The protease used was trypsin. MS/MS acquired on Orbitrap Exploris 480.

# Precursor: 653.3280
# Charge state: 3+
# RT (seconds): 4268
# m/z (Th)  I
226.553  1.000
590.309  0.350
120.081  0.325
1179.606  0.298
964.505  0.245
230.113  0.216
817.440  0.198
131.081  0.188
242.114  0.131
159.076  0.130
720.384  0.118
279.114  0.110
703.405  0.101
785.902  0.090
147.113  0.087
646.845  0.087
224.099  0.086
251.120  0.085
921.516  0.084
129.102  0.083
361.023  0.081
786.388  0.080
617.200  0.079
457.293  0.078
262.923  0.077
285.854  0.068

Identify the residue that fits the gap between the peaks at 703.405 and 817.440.
The match is asparagine (N): gap 114.035, residue mass 114.043.

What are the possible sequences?
GTTQMFLSQFNIADKEK (99%)

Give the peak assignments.
120.08 = Imm-F, 129.10 = y1-H2O+, 131.08 = a2+, 147.11 = y1+, 159.08 = b2+, 230.11 = internal-TQ, 242.11 = b3-H2O+, 251.12 = internal-MF-CO, 279.11 = internal-MF, 590.31 = y5+, 646.85 = y11++, 703.41 = y6+, 720.38 = y12++, 785.90 = y13++, 817.44 = y7+, 964.51 = y8+, 1179.61 = y10+

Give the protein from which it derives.
Alkaline phosphatase (JM64_07260, A0A172T420, Fervidobacterium pennivorans), residues 319 to 335; it is shared, with other genes numbering 2.

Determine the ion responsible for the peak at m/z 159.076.
The ion observed at m/z 159.076 is b2+. It represents the first 2 residues (GT), charge 1+.